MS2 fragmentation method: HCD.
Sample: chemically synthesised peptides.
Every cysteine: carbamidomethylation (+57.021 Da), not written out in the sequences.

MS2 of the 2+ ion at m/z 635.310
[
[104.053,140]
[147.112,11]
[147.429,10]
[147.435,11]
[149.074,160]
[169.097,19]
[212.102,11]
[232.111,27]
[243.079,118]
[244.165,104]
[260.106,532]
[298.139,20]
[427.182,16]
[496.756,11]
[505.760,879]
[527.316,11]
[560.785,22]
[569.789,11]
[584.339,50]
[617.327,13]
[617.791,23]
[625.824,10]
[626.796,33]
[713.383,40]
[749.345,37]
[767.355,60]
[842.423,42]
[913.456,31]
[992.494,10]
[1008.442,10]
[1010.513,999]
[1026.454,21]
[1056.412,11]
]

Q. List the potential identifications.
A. MQPAEEGPSVPK, probability 99%

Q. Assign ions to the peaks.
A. 104.053 (imm(M)); 147.112 (y1); 169.097 (PA internal); 232.111 (a2); 243.079 (b2-NH3); 244.165 (y2); 260.106 (b2); 298.139 (PAE internal); 427.182 (PAEE internal); 496.756 (y10-H2O(2+)); 505.760 (y10(2+)); 527.316 (y5); 560.785 (y11-H2O(2+)); 569.789 (y11(2+)); 584.339 (y6); 626.796 (precursor-NH3(2+)); 713.383 (y7); 842.423 (y8); 913.456 (y9); 992.494 (y10-H2O); 1008.442 (b10-H2O); 1010.513 (y10); 1026.454 (b10)

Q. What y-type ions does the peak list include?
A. y1, y2, y5, y6, y7, y8, y9, y10 and y11.

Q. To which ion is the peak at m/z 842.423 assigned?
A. The identity of the m/z 842.423 peak is y8: the last 8 residues (EEGPSVPK), charge 1+.

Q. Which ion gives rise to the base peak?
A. m/z 1010.513 = y10; the last 10 residues (PAEEGPSVPK), charge 1+.

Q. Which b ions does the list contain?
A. b2 and b10.